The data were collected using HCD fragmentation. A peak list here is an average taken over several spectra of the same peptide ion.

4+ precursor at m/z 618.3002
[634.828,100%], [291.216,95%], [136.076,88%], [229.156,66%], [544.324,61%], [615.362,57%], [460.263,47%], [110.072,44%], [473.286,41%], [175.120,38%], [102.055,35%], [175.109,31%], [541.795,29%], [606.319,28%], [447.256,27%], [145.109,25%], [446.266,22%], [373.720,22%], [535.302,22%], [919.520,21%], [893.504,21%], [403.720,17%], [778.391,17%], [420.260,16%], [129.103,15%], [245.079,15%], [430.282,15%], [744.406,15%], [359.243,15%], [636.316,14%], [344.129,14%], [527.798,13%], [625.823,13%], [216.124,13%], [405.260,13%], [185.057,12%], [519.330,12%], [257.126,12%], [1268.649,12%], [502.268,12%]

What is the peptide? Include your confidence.
[+144.1021]-YRVENLYEGPMDDEAANAIR
How sure: confident

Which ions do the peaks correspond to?
imm. E (102.055); imm. Y (136.076); tag ion (145.109); y1 (175.120); int(DE) (245.079); int(AAN) (257.126); int(PMD) (344.129); y3 (359.243); b5²⁺ (403.720); b2-H2O (446.266); b6²⁺ (460.263); y4 (473.286); b7²⁺ (541.795); y5 (544.324); b8²⁺ (606.319); y6 (615.362); b9-H2O²⁺ (625.823); b9²⁺ (634.828); y7 (744.406); b6 (919.520); b9 (1268.649)

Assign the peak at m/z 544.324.
Identity of m/z 544.324: y5 - the last 5 residues (ANAIR), charge 1+.

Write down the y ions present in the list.
y1, y3, y4, y5, y6 and y7.